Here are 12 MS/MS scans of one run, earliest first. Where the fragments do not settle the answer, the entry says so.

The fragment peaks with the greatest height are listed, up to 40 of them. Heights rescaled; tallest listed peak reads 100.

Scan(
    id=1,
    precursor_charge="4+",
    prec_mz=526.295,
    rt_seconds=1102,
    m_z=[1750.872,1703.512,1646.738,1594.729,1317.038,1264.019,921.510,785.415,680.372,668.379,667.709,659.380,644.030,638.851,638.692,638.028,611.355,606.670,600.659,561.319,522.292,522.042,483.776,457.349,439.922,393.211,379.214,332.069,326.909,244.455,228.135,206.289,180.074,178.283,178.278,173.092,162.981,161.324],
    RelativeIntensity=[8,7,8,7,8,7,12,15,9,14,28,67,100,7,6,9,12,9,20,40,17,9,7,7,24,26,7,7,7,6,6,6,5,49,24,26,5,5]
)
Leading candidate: TALQNKEPVTVQIQNYKK
Assignment confidence: high
Fragment assignments: 173.092 b2; 228.135 VQ internal; 393.211 b7 2+; 439.922 y11 3+; 522.042 parent-NH3 4+; 522.292 parent-NH3 4+ isotope; 561.319 y9 2+; 644.030 y16 3+; 659.380 y11 2+; 667.709 y17 3+; 680.372 y5; 785.415 b7; 921.510 y7

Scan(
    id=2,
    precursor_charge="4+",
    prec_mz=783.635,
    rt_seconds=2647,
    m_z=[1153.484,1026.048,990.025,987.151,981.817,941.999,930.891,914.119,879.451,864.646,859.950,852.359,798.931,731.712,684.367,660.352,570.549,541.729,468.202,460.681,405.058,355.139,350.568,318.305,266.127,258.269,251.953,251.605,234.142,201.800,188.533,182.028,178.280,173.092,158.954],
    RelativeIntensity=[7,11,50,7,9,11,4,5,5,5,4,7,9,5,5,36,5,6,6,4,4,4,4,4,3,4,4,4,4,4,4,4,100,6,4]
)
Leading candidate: TASASC[+71.0371]LM[+15.9949]TEAPGEVSDAQLDELHLSIKK
Assignment confidence: low
Fragment assignments: 173.092 b2; 660.352 y18 3+; 798.931 y14 2+; 852.359 b8; 987.151 y27 3+; 990.025 y18 2+; 1153.484 b11

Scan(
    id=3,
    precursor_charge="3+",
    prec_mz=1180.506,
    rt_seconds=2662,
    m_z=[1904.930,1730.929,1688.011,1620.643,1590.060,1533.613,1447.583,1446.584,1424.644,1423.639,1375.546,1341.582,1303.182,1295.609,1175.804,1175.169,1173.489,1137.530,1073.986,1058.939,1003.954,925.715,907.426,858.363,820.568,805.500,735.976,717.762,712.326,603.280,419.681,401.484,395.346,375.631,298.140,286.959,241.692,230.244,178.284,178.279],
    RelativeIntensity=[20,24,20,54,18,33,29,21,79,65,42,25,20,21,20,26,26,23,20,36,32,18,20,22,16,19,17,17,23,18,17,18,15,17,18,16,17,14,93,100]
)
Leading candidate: LDVNGAHAESAASAEPAEAQSSASDWEYDEFER
Assignment confidence: high
Fragment assignments: 298.140 AEP internal; 603.280 b13-H2O 2+; 712.326 b15 2+; 858.363 y6; 907.426 b9; 1003.954 b21 2+; 1058.939 y18 2+; 1073.986 b23-H2O 2+; 1173.489 y8; 1341.582 b27 2+; 1375.546 y10; 1423.639 b15; 1424.644 b15 isotope; 1446.584 y11; 1447.583 y11 isotope; 1533.613 y12; 1620.643 y13

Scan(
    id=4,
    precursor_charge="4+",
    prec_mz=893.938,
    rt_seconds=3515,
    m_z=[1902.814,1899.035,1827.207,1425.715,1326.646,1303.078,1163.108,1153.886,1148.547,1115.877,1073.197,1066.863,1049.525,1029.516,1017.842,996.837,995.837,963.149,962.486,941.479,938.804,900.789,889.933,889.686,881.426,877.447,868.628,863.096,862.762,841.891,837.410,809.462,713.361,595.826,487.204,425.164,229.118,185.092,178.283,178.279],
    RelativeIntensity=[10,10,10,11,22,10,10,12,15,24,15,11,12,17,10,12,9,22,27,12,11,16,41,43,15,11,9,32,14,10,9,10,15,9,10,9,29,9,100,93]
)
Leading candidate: IDEETTANIGRFEGGTQTNIVC[+71.0371]DEVHILAEAR
Assignment confidence: high
Fragment assignments: 229.118 b2; 487.204 b4; 713.361 y12 2+; 809.462 y7; 862.762 y23 3+; 863.096 y23 3+ isotope; 877.447 y15 2+; 889.686 parent-NH3 4+; 889.933 parent-NH3 4+ isotope; 941.479 y16 2+; 995.837 y27 3+; 1029.516 y28 3+; 1153.886 y31 3+; 1326.646 y11; 1425.715 y12

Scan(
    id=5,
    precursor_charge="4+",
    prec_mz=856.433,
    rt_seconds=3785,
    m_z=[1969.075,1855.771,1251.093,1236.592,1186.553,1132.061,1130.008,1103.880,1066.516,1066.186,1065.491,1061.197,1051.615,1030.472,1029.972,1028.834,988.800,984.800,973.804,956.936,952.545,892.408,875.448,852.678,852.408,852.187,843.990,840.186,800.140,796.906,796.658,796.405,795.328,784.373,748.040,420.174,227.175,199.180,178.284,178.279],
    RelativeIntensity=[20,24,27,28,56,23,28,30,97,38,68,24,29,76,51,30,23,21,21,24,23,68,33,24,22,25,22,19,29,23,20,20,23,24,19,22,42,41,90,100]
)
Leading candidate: ILNLEQQLVLEAFQSEYNQTRDEQEEKK
Assignment confidence: high
Fragment assignments: 199.180 a2; 227.175 b2; 784.373 y12 2+; 892.408 y14 2+; 952.545 b8; 1029.972 y16 2+; 1030.472 y16 2+ isotope; 1051.615 b9; 1065.491 y17 2+; 1066.186 y26 3+; 1066.516 y26 3+ isotope; 1103.880 y27 3+; 1130.008 y18 2+; 1186.553 y19 2+

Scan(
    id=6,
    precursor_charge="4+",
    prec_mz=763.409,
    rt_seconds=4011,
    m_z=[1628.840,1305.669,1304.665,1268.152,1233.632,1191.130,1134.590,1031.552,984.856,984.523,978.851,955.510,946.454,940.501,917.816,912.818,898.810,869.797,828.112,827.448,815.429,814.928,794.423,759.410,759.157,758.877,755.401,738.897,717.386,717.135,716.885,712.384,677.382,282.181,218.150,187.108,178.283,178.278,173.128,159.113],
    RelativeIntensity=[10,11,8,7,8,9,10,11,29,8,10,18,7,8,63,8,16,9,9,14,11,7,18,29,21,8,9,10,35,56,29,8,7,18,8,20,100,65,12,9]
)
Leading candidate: VSIGSQVLC[+71.0371]ITHLPQVAAMADTHLYIAK
Assignment confidence: high
Fragment assignments: 159.113 a2; 187.108 b2; 218.150 y2; 282.181 b3-H2O; 716.885 y26 4+; 717.135 y26 4+ isotope; 717.386 y26 4+ 2nd isotope; 759.157 parent-NH3 4+; 759.410 parent-NH3 4+ isotope; 814.928 y15 2+; 815.429 y15 2+ isotope; 869.797 y23 3+; 898.810 y24 3+; 917.816 y25 3+; 940.501 b9-H2O; 955.510 y26 3+; 984.523 y27 3+; 1031.552 y9; 1233.632 y11; 1304.665 y12; 1305.669 y12 isotope; 1628.840 y15

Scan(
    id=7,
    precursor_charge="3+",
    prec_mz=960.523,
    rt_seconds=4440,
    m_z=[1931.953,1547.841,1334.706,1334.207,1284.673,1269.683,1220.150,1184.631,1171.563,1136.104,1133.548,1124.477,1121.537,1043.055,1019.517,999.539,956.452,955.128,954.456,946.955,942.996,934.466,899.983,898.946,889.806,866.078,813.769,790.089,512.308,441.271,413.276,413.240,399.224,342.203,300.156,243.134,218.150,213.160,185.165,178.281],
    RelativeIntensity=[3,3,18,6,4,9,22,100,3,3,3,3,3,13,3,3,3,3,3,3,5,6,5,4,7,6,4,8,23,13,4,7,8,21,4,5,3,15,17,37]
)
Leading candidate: VIEVAPSVSLSPELRDQIC[+71.0371]EAAVALAK
Assignment confidence: high
Fragment assignments: 185.165 a2; 213.160 b2; 218.150 y2; 243.134 IE internal; 300.156 EVA internal; 342.203 b3; 413.240 IEVA internal; 413.276 a4; 441.271 b4; 512.308 b5; 889.806 y25 3+; 942.996 y17 2+; 999.539 y18 2+; 1043.055 y19 2+; 1136.104 y21 2+; 1184.631 y22 2+; 1220.150 y23 2+; 1269.683 y24 2+; 1284.673 y12-H2O; 1334.207 y25 2+; 1334.706 y25 2+ isotope

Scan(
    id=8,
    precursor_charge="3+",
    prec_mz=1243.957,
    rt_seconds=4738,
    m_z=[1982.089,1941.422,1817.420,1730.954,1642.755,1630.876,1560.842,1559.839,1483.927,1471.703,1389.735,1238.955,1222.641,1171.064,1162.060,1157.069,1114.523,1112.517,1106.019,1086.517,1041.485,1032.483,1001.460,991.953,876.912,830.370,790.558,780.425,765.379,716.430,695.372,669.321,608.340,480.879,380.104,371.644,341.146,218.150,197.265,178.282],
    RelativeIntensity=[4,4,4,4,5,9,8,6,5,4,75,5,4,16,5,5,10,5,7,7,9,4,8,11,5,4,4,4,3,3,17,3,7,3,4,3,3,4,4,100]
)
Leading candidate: LTVFESDKWSFEAETETVAGIPAGTDNLIYQVAK
Assignment confidence: low
Fragment assignments: 218.150 y2; 608.340 y5; 695.372 y13 2+; 780.425 y15 2+; 876.912 b15-H2O 2+; 991.953 b17-H2O 2+; 1041.485 b18-H2O 2+; 1106.019 b20-NH3 2+; 1114.523 b20 2+; 1162.060 b21-H2O 2+; 1171.064 b21 2+; 1389.735 y13; 1559.839 y15; 1560.842 y15 isotope; 1630.876 y16

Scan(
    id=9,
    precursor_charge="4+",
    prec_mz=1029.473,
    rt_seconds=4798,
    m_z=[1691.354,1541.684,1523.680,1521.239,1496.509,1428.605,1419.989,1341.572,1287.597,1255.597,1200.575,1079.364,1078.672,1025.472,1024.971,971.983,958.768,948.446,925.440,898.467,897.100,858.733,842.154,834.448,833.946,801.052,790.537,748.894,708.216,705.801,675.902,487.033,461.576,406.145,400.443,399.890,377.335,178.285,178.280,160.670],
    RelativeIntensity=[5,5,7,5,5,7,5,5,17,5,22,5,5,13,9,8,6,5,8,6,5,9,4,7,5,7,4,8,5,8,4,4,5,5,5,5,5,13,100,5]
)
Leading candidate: DSFNVVDHYTYSIC[+71.0371]GDGDLM[+15.9949]EGISSEAASLAGHLQLGR
Assignment confidence: low
Fragment assignments: 705.801 b12-H2O 2+; 748.894 y15 2+; 833.946 y17 2+; 834.448 y17 2+ isotope; 858.733 y25 3+; 898.467 y18 2+; 925.440 y27 3+; 971.983 y19 2+; 1024.971 parent-H2O 4+; 1200.575 y24 2+; 1255.597 y25-CH4SO 2+; 1287.597 y25 2+; 1341.572 b11; 1428.605 b12; 1523.680 b13-H2O; 1541.684 b13

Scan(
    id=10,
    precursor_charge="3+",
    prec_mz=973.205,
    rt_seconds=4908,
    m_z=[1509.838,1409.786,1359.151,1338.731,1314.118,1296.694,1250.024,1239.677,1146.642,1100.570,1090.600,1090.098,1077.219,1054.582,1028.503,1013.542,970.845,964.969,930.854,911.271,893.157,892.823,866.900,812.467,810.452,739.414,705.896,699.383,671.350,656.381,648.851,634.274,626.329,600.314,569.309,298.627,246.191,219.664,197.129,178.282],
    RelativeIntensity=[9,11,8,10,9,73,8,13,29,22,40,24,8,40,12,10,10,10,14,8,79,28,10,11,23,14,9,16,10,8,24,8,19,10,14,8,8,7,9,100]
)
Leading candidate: GALPTWLAPVQFQVIPVSPAVHLDYAK
Assignment confidence: high
Fragment assignments: 197.129 PV internal; 569.309 PTWLA internal; 600.314 PVQFQ internal; 626.329 b6; 648.851 y12 2+; 699.383 PVQFQV internal; 739.414 b7; 810.452 b8; 892.823 y24 3+; 893.157 y24 3+ isotope; 1013.542 y9; 1054.582 y19 2+; 1090.098 y20 2+; 1090.600 y20 2+ isotope; 1100.570 y10; 1146.642 y21 2+; 1239.677 y22 2+; 1296.694 y12; 1338.731 y24 2+; 1409.786 y13

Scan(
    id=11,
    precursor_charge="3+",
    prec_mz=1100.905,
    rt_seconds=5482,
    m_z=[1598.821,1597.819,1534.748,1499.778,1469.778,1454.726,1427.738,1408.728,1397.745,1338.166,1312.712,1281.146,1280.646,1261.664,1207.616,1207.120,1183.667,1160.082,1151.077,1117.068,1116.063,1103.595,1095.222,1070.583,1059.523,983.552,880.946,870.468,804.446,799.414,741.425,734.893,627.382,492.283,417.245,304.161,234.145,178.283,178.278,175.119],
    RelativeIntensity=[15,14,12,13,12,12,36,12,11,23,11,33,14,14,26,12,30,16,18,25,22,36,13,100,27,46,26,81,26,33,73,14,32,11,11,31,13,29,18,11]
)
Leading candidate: QAITLLGYHSAELAEYIDELSLENPLIER
Assignment confidence: very high
Fragment assignments: 175.119 y1; 304.161 y2; 417.245 y3; 492.283 y8 2+; 627.382 y5; 734.893 b14 2+; 741.425 y6; 799.414 b15 2+; 870.468 y7; 880.946 b16 2+; 983.552 y8; 1059.523 b19 2+; 1070.583 y9; 1095.222 parent-NH3 3+; 1116.063 b20 2+; 1151.077 b21-NH3 2+; 1183.667 y10; 1207.120 b22-H2O 2+; 1207.616 b22-NH3 2+; 1280.646 b23 2+; 1281.146 b23 2+ isotope; 1312.712 y11; 1397.745 b13; 1427.738 y12; 1597.819 b15; 1598.821 b15 isotope

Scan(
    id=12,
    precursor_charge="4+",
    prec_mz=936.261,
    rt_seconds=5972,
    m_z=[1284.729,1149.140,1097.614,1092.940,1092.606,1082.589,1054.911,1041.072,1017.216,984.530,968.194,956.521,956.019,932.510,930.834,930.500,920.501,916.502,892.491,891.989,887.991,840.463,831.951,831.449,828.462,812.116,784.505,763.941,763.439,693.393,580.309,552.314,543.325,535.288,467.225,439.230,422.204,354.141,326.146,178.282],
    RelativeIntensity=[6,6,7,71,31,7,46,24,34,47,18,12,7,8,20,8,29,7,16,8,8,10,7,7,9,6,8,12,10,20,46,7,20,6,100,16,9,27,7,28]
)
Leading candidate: [Gln->pyro-Glu]-QAGNIILFIDELHTLIGAGGAEGAIDASNILKPSLAR
Assignment confidence: high
Fragment assignments: 326.146 a4; 354.141 b4; 439.230 a5; 467.225 b5; 543.325 y5; 552.314 y16 3+; 580.309 b6; 693.393 b7; 763.439 y15 2+; 763.941 y15 2+ isotope; 784.505 y7; 831.449 b15 2+; 831.951 b15 2+ isotope; 840.463 b8; 887.991 b16 2+; 891.989 y18 2+; 892.491 y18 2+ isotope; 916.502 b17 2+; 920.501 y19 2+; 930.500 y28 3+; 930.834 y28 3+ isotope; 956.019 y20 2+; 956.521 y20 2+ isotope; 968.194 y29 3+; 984.530 y21 2+; 1017.216 y30 3+; 1041.072 y22 2+; 1054.911 y31 3+; 1092.606 y32 3+; 1092.940 y32 3+ isotope; 1097.614 y23 2+; 1284.729 y12

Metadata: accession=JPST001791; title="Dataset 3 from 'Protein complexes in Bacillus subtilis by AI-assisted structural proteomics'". Derived from Bacillus subtilis subsp. subtilis str. 168. The digesting enzyme was trypsin. Tandem mass spectra were obtained on Orbitrap Fusion Lumos.